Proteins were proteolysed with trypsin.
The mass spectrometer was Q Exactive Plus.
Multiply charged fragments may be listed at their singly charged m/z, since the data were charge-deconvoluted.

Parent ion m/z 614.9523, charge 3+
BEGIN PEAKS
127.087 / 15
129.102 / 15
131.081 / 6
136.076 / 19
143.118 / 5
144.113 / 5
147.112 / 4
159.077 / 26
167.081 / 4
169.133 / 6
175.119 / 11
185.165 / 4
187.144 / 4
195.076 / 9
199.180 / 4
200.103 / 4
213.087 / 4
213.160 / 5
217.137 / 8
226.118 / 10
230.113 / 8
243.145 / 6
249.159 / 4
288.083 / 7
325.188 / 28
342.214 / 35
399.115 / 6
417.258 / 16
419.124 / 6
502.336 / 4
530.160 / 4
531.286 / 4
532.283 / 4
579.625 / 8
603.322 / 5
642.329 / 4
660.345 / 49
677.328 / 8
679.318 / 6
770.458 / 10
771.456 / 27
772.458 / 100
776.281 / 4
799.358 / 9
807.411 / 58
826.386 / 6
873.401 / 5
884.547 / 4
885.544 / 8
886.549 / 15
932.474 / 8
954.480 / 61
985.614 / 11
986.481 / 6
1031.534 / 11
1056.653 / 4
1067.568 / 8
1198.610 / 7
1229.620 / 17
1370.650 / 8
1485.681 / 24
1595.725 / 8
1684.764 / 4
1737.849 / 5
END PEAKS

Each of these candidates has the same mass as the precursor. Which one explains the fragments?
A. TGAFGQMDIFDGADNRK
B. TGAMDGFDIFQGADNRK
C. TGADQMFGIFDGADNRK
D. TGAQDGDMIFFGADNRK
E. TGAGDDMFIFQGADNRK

(D)
Matched fragment ions of the b and y series: 8 for A, 8 for B, 9 for C, 15 for D and 8 for E.

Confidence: very strong, 99%
Identified fragments:
y1-H2O: 129.102
a2: 131.081
y1: 147.112
b2: 159.077
b3: 230.113
internal DGD: 288.083
y3: 417.258
internal DGDM: 419.124
y4: 532.283
y5: 603.322
y6-H2O: 642.329
y6: 660.345
y12-NH3++: 677.328
b8: 776.281
y7: 807.411
y8: 954.480
y9: 1067.568
y10: 1198.610
y12: 1370.650
y13: 1485.681
y14-H2O: 1595.725
y15: 1684.764